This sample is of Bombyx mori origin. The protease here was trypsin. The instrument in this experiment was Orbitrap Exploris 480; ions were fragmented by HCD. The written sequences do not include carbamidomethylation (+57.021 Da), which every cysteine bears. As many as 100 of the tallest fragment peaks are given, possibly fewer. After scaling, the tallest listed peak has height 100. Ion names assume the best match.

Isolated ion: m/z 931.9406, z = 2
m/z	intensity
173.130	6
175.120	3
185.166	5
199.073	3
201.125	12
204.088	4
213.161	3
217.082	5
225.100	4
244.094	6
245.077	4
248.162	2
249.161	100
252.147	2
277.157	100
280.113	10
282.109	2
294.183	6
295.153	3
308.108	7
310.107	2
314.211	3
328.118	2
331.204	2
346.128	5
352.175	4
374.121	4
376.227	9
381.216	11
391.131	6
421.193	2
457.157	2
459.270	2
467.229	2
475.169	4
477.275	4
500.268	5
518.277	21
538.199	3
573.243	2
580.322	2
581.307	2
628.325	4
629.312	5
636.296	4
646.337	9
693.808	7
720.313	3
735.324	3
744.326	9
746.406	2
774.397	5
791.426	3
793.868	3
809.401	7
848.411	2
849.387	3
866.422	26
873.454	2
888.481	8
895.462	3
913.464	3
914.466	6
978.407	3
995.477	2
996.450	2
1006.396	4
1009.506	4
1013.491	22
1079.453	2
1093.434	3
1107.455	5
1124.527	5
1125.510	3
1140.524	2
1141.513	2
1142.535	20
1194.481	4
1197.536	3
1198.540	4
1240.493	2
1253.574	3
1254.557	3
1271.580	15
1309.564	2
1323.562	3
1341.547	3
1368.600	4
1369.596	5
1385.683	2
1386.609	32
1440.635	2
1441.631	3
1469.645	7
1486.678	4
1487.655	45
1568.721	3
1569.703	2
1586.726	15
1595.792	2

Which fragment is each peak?
294.183: y2
381.216: y3
518.277: y4
646.337: y5
809.401: y6
866.422: y7
1013.491: y8
1142.535: y9
1271.580: y10
636.296: y10^2
1386.609: y11
693.808: y11^2
1487.655: y12
744.326: y12^2
1586.726: y13
793.868: y13^2
277.157: b2
376.227: b3
477.275: b4
1569.703: b13
500.268: y4-H2O
628.325: y5-H2O
629.312: y5-NH3
848.411: y7-H2O
995.477: y8-H2O
1124.527: y9-H2O
1125.510: y9-NH3
1253.574: y10-H2O
1254.557: y10-NH3
1368.600: y11-H2O
1469.645: y12-H2O
735.324: y12-H2O^2
1568.721: y13-H2O
249.161: a2
173.130: int(VT-CO)
185.166: int(LV-CO)
199.073: int(TN(+0.98)-H2O)
201.125: int(VT)
213.161: int(LV)
217.082: int(TN(+0.98))
225.100: int(HS)
245.077: int(N(+0.98)E)
314.211: int(LVT)
328.118: int(TN(+0.98)E-H2O)
346.128: int(TN(+0.98)E)
374.121: int(N(+0.98)EE)
475.169: int(TN(+0.98)EE)
1369.596: y11-H2O isotope

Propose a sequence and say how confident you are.
YLVTN(+0.98)EEFGYQHSFK [99%]

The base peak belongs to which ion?
The peak at m/z 277.157 is b2: the first 2 residues (YL), charge 1+.

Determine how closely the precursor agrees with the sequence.
Error in ppm: +7.7 (calculated m/z 931.9334).